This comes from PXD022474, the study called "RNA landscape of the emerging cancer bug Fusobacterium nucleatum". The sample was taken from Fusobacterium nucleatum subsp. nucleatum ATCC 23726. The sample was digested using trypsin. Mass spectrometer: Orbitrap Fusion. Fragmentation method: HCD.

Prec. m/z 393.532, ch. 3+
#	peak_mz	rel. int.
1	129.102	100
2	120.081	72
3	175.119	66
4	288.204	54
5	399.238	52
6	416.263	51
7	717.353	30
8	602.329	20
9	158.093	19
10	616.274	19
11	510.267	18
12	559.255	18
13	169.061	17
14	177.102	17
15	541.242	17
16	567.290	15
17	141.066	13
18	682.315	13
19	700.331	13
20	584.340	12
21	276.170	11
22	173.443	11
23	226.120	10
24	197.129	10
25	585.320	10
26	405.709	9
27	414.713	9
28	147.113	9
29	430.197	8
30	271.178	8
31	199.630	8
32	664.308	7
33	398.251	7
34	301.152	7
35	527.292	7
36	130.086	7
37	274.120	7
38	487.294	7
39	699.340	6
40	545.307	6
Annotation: y_1+ +R 175.119, y_2+ +L 288.204, y_3+ +Q 416.263, y_4+ +E 545.307, y_5+ +G 602.329, y_6+ +D 717.353, y_1-NH3+ 158.093, y_2-NH3+ 271.178, y_3-H2O+ 398.251, y_3-NH3+ 399.238, y_4-H2O+ 527.292, y_6-H2O+ 699.340, y_6-NH3+ 700.331, y_7-NH3++ 414.713, b_2-H2O+ 169.061, b_5-H2O+ 559.255, b_6-H2O+ 616.274, int(FK) 276.170, int(KDG) 301.152, int(KDGE) 430.197, Imm-F 120.081
Rank 1: EGFKDGEQLR (99%)
Chemical formula: C50H79N15O18
Explained intensity: 63%
Cleavages seen: 6 of 9
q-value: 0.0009
From protein: ADP-L-glycero-D-manno-heptose-6-epimerase (hldD, Q8RIA5)
Location: 210-219
Taxon: Fusobacterium nucleatum
Neutral mass: 1177.574 Da
Order not shown by the fragments: E1-K4